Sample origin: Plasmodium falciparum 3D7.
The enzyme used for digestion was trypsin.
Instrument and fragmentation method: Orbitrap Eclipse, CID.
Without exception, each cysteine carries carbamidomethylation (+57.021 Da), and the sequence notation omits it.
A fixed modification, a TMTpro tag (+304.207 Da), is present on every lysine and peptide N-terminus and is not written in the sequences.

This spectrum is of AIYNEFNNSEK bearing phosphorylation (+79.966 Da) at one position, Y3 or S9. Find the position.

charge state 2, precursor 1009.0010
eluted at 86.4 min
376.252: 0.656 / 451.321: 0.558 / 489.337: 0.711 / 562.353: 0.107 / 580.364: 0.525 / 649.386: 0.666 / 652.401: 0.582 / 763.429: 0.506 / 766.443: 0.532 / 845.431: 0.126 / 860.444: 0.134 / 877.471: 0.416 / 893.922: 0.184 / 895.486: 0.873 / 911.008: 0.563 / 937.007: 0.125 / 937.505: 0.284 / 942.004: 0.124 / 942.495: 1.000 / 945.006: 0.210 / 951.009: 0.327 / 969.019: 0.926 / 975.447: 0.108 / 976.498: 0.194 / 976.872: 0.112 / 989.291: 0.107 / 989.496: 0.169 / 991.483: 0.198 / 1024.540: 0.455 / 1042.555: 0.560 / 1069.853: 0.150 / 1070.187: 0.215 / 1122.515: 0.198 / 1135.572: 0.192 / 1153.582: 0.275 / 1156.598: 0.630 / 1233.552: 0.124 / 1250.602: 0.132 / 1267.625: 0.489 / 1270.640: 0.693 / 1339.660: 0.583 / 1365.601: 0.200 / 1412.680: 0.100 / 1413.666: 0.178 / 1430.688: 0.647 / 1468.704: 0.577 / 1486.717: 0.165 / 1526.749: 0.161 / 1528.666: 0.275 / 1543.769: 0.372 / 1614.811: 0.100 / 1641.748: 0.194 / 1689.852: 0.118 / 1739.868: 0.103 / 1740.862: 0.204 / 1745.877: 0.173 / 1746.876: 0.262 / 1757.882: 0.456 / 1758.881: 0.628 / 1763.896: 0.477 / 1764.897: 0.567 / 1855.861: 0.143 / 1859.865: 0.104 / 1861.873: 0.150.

Modified at S9: AIYNEFNNS[+79.9663]EK. When tested against b3 at 652.401, b7 at 1156.598 and b8 at 1270.640, the placement at S9 holds and the placement at Y3 does not.

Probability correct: 99%
Interpreted peaks: {"451.321": "y1", "580.364": "y2", "975.447": "y5", "1122.515": "y6", "1365.601": "y8", "1528.666": "y9", "1641.748": "y10", "376.252": "b1", "489.337": "b2", "652.401": "b3", "766.443": "b4", "895.486": "b5", "1042.555": "b6", "1156.598": "b7", "1270.640": "b8", "562.353": "y2-H2O", "649.386": "y3-H3PO4", "763.429": "y4-H3PO4", "1153.582": "y7-H3PO4", "1233.552": "y7-H2O", "1267.625": "y8-H3PO4", "1430.688": "y9-H3PO4", "1543.769": "y10-H3PO4", "877.471": "b5-H2O", "1024.540": "b6-H2O", "1339.660": "b9-H3PO4", "1468.704": "b10-H3PO4"}